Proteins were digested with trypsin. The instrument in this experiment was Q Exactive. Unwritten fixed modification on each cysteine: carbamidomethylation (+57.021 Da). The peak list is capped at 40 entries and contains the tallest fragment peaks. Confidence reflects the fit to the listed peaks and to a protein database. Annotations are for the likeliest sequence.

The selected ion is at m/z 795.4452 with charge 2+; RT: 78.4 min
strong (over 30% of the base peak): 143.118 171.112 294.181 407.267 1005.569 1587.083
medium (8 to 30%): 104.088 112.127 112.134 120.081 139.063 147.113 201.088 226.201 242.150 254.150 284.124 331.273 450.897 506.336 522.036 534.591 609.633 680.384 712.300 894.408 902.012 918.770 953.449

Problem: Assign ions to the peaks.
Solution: 120.081 -> immonium F | 143.118 -> a2 | 147.113 -> y1 | 171.112 -> b2 | 201.088 -> int. AE | 242.150 -> b3 | 294.181 -> y2 | 407.267 -> y3 | 506.336 -> y4 | 953.449 -> b10-H2O | 1005.569 -> y9

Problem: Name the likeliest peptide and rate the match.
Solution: GLAETLEEAGIVLFK
Match probability: 99%

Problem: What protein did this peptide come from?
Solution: Uncharacterized protein (TPE_0513, S6A808, Treponema pedis), residues 246 to 260.

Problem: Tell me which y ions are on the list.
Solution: y1, y2, y3, y4 and y9.

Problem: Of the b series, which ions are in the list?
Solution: b2 and b3.